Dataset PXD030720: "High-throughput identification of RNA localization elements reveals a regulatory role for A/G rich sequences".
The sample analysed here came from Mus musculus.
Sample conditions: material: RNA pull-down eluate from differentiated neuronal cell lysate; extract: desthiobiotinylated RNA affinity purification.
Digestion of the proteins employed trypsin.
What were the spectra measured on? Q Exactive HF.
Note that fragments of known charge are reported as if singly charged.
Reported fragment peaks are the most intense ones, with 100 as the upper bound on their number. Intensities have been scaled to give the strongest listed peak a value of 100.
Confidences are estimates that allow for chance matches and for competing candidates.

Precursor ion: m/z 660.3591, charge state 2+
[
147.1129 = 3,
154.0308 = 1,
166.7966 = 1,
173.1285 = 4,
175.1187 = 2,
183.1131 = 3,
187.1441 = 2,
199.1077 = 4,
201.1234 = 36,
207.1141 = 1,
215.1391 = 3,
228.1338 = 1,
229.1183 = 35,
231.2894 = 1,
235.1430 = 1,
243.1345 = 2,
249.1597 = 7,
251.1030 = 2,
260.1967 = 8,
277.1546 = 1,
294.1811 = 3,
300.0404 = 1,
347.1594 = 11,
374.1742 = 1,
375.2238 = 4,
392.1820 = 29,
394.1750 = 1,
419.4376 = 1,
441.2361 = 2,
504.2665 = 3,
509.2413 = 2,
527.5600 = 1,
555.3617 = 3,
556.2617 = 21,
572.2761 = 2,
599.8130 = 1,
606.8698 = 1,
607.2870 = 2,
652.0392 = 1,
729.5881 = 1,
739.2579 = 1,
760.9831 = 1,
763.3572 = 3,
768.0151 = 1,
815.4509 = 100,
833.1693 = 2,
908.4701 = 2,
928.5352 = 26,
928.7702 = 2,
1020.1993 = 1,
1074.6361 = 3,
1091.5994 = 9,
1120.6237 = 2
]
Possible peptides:
1) DLYLPTIEDIK (prob. 99%)
Modified residues: none; Calculated mass: 1318.7020 Da; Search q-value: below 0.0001; Residues whose order the peaks leave open: D1-L2, P5-I7
Ion assignments: 147.1129 -> y1, 260.1967 -> y2, 375.2238 -> y3, 504.2665 -> y4, 815.4509 -> y7, 928.5352 -> y8, 1091.5994 -> y9, 229.1183 -> b2, 392.1820 -> b3, 374.1742 -> b3-18, 201.1234 -> a2, 187.1441 -> int TI-28, 199.1077 -> int PT, 215.1391 -> int TI, 243.1345 -> int IE, 249.1597 -> int LY-28, 277.1546 -> int LY, 441.2361 -> int PTIE, 556.2617 -> int PTIED